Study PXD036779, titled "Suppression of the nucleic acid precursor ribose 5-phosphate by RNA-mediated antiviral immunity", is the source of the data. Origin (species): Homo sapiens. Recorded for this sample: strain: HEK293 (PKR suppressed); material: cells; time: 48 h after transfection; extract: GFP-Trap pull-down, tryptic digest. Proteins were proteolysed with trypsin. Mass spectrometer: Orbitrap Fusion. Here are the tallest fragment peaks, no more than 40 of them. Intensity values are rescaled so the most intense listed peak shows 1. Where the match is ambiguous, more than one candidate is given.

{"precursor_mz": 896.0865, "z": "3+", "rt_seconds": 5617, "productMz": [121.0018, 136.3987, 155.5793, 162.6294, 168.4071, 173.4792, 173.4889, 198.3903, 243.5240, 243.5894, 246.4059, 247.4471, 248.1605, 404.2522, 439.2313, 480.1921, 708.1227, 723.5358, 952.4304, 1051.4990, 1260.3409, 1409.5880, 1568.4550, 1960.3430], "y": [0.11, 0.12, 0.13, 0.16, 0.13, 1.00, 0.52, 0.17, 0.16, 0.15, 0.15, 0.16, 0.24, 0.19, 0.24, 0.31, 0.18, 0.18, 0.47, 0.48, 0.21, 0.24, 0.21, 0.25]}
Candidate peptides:
- NFAM(+15.99)IGLGC(+57.02)GEGGEIIVTDMDTIEK: 60%
Assignments:
y8: 952.4304
y9: 1051.4990
b4: 480.1921
b14: 1409.5880